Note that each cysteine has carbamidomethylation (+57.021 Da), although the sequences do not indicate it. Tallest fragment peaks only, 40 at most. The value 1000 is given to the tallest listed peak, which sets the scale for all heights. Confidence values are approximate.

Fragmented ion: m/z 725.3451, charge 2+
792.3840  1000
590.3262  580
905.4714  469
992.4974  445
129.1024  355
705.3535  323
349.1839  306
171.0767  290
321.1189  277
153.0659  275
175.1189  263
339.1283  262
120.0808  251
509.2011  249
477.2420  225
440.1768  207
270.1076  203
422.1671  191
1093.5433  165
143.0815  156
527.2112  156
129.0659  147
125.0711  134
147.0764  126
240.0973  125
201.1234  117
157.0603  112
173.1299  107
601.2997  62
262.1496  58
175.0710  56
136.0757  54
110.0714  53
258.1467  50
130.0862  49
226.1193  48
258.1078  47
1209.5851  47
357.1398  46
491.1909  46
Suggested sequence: [Gln->pyro-Glu]-QASSTSLSDLQSSR
Confidence in the match: high, 99%
Mods: cyclisation to pyroglutamate on the N-terminus; Theoretical neutral mass: 1448.6743 Da; Bonds covered: 11 of 13; From protein: Multimerin-2 (MMRN2, Q9H8L6); Observed mass: 1448.676 Da
Explained peaks:
- 175.1189: y1
- 262.1496: y2
- 349.1839: y3
- 477.2420: y4
- 590.3262: y5
- 705.3535: y6
- 792.3840: y7
- 905.4714: y8
- 992.4974: y9
- 1093.5433: y10
- 270.1076: b3
- 357.1398: b4
- 339.1283: b4-H2O
- 440.1768: b5-H2O
- 527.2112: b6-H2O
- 147.0764: SS-CO internal
- 157.0603: SS-H2O internal
- 173.1299: SL-CO internal
- 175.0710: SS internal
- 201.1234: SL internal

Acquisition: Material from Homo sapiens was analysed. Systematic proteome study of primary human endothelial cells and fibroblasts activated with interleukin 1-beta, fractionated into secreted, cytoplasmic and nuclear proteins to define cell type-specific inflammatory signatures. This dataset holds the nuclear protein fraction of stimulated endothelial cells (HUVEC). Experimental condition: strain: HUVEC (primary human umbilical vein endothelial cells); material: endothelial cells; treatment: interleukin 1-beta; extract: nuclear protein fraction; method: label-free DDA, Q Exactive. Precursors were fragmented using HCD.